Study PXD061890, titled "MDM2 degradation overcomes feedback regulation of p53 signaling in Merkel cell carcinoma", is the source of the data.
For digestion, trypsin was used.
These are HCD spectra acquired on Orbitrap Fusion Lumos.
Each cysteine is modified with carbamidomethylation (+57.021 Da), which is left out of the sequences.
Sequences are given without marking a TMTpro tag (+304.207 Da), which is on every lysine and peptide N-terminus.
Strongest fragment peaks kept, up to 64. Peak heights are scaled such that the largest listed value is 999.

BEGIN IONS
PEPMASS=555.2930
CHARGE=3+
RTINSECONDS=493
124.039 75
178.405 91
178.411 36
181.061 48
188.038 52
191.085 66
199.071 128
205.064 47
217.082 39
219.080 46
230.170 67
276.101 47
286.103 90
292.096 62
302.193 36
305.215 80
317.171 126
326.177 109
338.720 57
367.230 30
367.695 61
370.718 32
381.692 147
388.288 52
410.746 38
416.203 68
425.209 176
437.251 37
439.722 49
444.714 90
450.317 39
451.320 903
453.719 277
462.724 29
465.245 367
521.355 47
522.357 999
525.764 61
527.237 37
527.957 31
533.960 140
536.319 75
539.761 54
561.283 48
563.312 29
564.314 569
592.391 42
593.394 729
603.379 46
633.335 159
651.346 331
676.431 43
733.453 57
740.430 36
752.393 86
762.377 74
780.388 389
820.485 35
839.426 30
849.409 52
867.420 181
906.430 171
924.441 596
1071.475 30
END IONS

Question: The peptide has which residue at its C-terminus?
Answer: That is lysine (K).

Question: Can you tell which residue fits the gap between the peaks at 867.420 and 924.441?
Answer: The step is 57.021; glycine (G) has residue mass 57.021 and matches it.

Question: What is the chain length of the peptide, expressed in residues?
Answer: The peptide is 10 residues long.

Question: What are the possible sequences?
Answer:
1. CVSESGM(+15.99)AAK (confident)

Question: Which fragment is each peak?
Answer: 191.085: internal-M(+15.99)A-CO; 199.071: internal-SE-H2O; 205.064: internal-GM(+15.99); 217.082: internal-SE; 219.080: internal-M(+15.99)A; 276.101: internal-GM(+15.99)A; 292.096: internal-SGM(+15.99); 305.215: cleaved tag; 338.720: y4-CH4SO++; 370.718: y4++; 437.251: a1+; 451.320: y1+; 465.245: b1+; 522.357: y2+; 533.960: p-CH4SO+++; 536.319: a2+; 564.314: b2+; 593.394: y3+; 633.335: b3-H2O+; 651.346: b3+; 676.431: y4-CH4SO+; 733.453: y5-CH4SO+; 740.430: y4+; 752.393: a4+; 762.377: b4-H2O+; 780.388: b4+; 820.485: y6-CH4SO+; 839.426: a5+; 849.409: b5-H2O+; 867.420: b5+; 906.430: b6-H2O+; 924.441: b6+; 1071.475: b7+